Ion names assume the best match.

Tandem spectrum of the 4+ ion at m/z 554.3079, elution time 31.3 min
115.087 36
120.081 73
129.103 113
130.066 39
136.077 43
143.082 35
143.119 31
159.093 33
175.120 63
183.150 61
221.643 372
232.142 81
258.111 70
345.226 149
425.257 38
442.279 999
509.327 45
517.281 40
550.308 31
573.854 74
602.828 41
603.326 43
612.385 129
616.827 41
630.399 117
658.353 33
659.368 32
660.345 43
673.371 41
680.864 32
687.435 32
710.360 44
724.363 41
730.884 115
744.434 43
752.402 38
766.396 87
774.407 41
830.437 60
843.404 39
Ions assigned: 115.087 = a(2) | 136.077 = Y immonium | 143.082 = b(2) | 159.093 = W immonium | 175.120 = y(1) | 221.643 = y(4)++ | 232.142 = y(2) | 258.111 = b(3) | 345.226 = y(3) | 425.257 = y(4)-NH3 | 442.279 = y(4) | 612.385 = y(6) | 616.827 = b(10)++ | 673.371 = b(11)++ | 730.884 = b(12)++ | 766.396 = b(13)++ | 830.437 = b(15)++
Potential peptides:
- AADIERKWYVIDAAGLPLGR | 99%
Chemical formula: C101H160N28O28
Precursor mass error: +3.1 ppm
Matched intensity: 68%
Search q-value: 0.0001
Order taken from the database: I4-V10

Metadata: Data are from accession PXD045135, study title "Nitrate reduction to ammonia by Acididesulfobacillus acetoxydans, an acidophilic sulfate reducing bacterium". The sample under study is from Acididesulfobacillus acetoxydans. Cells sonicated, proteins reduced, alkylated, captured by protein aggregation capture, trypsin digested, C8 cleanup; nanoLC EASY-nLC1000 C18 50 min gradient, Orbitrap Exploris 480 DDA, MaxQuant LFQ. Recorded for this sample: strain: DSM 29876; material: cells; medium: anoxic basal medium with glycerol and yeast extract; time: mid-exponential phase; treatment: sulfate as electron acceptor (20 mM sulfate). The proteins were cleaved with trypsin. Acquired on Orbitrap Exploris 480 with HCD.